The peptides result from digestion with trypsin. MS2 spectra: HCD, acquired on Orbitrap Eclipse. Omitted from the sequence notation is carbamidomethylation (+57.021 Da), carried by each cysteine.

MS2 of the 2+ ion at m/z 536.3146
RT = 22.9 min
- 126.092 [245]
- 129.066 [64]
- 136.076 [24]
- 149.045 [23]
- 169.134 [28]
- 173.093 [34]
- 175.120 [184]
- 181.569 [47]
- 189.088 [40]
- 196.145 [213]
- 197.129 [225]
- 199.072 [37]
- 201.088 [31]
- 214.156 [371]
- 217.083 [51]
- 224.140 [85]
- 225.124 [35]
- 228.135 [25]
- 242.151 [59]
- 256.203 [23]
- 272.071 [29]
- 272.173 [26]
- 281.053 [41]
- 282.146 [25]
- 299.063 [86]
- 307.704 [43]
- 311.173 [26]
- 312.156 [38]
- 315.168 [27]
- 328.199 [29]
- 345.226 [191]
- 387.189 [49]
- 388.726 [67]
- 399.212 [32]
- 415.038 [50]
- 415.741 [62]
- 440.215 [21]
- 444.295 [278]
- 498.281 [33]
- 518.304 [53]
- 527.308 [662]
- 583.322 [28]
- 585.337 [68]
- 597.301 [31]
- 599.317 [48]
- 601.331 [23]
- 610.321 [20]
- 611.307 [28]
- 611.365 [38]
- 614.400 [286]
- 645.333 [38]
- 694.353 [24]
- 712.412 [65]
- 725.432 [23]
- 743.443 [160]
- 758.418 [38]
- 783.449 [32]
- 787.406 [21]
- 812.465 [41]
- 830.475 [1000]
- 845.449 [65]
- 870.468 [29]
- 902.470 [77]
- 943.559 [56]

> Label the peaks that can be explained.
175.120	y1
345.226	y2
444.295	y3
614.400	y4
307.704	y4++
743.443	y5
830.475	y6
415.741	y6++
943.559	y7
242.151	b2
328.199	y2-NH3
725.432	y5-H2O
812.465	y6-H2O
224.140	b2-H2O
225.124	b2-NH3
311.173	b3-H2O
312.156	b3-NH3
440.215	b4-H2O
610.321	b5-H2O
611.307	b5-NH3
214.156	a2
527.308	parent-H2O++
189.088	internal SE-CO
199.072	internal SE-H2O
217.083	internal SE
387.189	internal SEK(ac)
126.092	K(ac)-NH3 immonium

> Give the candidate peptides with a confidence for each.
QISEK(ac)VK(ac)R
ID confidence: very likely

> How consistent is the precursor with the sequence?
Error +5.8 ppm vs. calculated m/z 536.3115.

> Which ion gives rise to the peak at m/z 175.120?
m/z 175.120 corresponds to y1, i.e. the last residue (R), charge 1+.